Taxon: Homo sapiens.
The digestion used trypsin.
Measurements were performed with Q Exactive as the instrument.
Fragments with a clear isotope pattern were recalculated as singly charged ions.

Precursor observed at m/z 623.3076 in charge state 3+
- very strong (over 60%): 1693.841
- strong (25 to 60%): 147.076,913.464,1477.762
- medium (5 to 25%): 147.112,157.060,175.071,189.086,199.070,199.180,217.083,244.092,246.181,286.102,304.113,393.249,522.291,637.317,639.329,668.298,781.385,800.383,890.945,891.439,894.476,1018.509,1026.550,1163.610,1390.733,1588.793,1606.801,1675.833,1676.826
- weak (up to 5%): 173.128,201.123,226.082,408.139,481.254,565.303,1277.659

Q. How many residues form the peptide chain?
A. 16 amino acid residues.

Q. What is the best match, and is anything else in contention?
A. SSSESLNHLLYDEFVK
Confidence in the match: firm

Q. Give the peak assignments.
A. 147.112 = y1, 246.181 = y2, 393.249 = y3, 522.291 = y4, 637.317 = y5, 800.383 = y6, 913.464 = y7, 1026.550 = y8, 1163.610 = y9, 1277.659 = y10, 639.329 = y10^2, 1390.733 = y11, 1477.762 = y12, 1606.801 = y13, 1693.841 = y14, 890.945 = y15^2, 175.071 = b2, 1588.793 = y13-18, 1675.833 = y14-18, 1676.826 = y14-17, 157.060 = b2-18, 244.092 = b3-18, 147.076 = a2, 173.128 = internal SL-28, 189.086 = internal SE-28, 199.070 = internal SE-18, 201.123 = internal SL, 217.083 = internal SE, 286.102 = internal SSE-18, 304.113 = internal SSE, 408.139 = internal YDE, 891.439 = y15^2 isotope

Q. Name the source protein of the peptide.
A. DNA-dependent protein kinase catalytic subunit (PRKDC, P78527), residues 555 to 570.